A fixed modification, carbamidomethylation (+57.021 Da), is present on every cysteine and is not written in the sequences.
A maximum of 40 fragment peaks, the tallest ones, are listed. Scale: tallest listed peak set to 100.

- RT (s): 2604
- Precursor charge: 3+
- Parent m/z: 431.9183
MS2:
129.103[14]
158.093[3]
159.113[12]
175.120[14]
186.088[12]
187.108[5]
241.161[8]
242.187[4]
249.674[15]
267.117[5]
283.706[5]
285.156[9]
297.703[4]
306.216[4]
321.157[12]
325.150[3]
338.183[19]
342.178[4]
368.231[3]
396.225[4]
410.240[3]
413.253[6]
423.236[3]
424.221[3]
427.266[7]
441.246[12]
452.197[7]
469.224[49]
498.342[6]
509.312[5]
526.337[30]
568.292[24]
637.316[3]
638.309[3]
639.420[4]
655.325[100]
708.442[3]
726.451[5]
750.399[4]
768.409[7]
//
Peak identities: 655.33 y5; 469.22 y3; 526.34 b5; 568.29 y4; 338.18 y2; 175.12 y1; 159.11 SV-CO internal; 186.09 GQ internal; 321.16 y2-NH3; 285.16 GQV internal; 452.20 y3-NH3; 768.41 y6; 427.27 b4; 498.34 a5; 413.25 KGQV internal; 187.11 SV internal; 509.31 b5-NH3; 726.45 b7; 242.19 b2; 750.40 y6-H2O; 639.42 b6; 410.24 b4-NH3; 158.09 y1-NH3; 708.44 b7-H2O; 637.32 y5-H2O
Call: LKGQVLSVMYR
Assignment confidence: 98%
Explained intensity: 80%; Neutral mass: 1292.733 Da

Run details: Sample from Homo sapiens. The proteins underwent trypsin digestion. MS/MS fragmentation: HCD.